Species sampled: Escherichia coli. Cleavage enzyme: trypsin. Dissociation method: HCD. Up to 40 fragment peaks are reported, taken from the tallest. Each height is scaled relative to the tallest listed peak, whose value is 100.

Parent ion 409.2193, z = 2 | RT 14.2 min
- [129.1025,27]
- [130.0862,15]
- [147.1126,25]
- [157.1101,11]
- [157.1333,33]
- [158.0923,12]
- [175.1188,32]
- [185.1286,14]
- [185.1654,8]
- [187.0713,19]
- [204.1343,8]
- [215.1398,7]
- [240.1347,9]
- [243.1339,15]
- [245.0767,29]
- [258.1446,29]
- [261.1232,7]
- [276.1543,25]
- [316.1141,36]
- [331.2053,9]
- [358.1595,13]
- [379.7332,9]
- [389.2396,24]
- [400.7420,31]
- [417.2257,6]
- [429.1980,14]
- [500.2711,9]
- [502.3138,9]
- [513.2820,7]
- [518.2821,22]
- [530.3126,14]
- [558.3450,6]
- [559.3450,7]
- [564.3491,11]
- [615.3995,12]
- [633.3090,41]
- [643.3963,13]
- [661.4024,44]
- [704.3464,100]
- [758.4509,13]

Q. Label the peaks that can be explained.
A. y1+ +K (147.1126), y2+ +E (276.1543), y3+ +L (389.2396), y4+ +E (518.2821), y5+ +D (633.3090), y6+ +A (704.3464), b2+ +IA (185.1286), b4+ +DE (429.1980), y1-H2O+ (129.1025), y1-NH3+ (130.0862), y2-H2O+ (258.1446), y4-H2O+ (500.2711), a2+ (157.1333), internal-AD (187.0713), internal-EL-CO (215.1398), internal-EL (243.1339), internal-DE (245.0767), internal-ADE (316.1141), internal-DEL (358.1595)

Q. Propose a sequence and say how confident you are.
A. IADELEK [almost certain, 99%]

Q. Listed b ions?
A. b2 and b4.

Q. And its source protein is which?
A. Transcriptional repressor MprA (mprA, P0ACS1), residues 91 to 97.